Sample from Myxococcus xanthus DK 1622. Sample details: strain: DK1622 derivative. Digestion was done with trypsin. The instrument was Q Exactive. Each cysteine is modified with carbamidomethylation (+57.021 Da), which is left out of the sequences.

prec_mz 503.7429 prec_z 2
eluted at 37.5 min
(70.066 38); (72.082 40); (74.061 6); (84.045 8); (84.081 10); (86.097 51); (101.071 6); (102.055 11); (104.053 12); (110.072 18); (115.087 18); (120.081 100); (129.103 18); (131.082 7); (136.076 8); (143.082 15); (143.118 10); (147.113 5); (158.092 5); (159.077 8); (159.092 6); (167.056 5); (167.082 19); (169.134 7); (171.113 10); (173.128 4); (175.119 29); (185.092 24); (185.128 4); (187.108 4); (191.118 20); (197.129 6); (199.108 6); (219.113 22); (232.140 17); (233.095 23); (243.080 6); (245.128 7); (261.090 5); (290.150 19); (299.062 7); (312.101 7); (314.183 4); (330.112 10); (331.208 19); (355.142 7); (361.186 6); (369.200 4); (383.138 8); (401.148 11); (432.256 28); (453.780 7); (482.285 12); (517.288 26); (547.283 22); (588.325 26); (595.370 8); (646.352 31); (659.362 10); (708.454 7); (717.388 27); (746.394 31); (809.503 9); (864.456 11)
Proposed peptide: EMSAAWVGR, 0.99
Modified residues: none
Chemical formula: C43H67N13O13S
Calculated mass: 1005.4702 Da
Precursor error: +1.0 ppm
Bonds covered: 7 of 8
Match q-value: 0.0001
Protein match: Amine oxidase domain-containing protein (MXAN_1943, Q1DAZ2)
Location: 164-172
Residues whose order the peaks leave open: E1-M2
Identified fragments:
(70.066 38) unassigned; (72.082 40) imm. V; (74.061 6) unassigned; (84.045 8) imm. E-H2O; (84.081 10) unassigned; (86.097 51) unassigned; (101.071 6) unassigned; (102.055 11) a1; (104.053 12) imm. M; (110.072 18) unassigned; (115.087 18) unassigned; (120.081 100) unassigned; (129.103 18) unassigned; (131.082 7) unassigned; (136.076 8) unassigned; (143.082 15) unassigned; (143.118 10) unassigned; (147.113 5) unassigned; (158.092 5) y1-NH3; (159.077 8) unassigned; (159.092 6) imm. W; (167.056 5) unassigned; (167.082 19) unassigned; (169.134 7) unassigned; (171.113 10) unassigned; (173.128 4) unassigned; (175.119 29) y1; (185.092 24) unassigned; (185.128 4) unassigned; (187.108 4) unassigned; (191.118 20) unassigned; (197.129 6) unassigned; (199.108 6) unassigned; (219.113 22) unassigned; (232.140 17) y2; (233.095 23) a2; (243.080 6) b2-H2O; (245.128 7) unassigned; (261.090 5) b2; (290.150 19) unassigned; (299.062 7) unassigned; (312.101 7) unassigned; (314.183 4) y3-NH3; (330.112 10) b3-H2O; (331.208 19) y3; (355.142 7) unassigned; (361.186 6) unassigned; (369.200 4) unassigned; (383.138 8) unassigned; (401.148 11) b4-H2O; (432.256 28) unassigned; (453.780 7) unassigned; (482.285 12) unassigned; (517.288 26) y4; (547.283 22) unassigned; (588.325 26) y5; (595.370 8) unassigned; (646.352 31) unassigned; (659.362 10) y6; (708.454 7) unassigned; (717.388 27) unassigned; (746.394 31) y7; (809.503 9) unassigned; (864.456 11) unassigned
Another precursor seems to contribute: AAFAVDTGVR (2+), giving b2 143.082, b3 290.150, b4 361.186, y4 432.256, y5 547.283, y6 646.352, y7 717.388, y8 864.456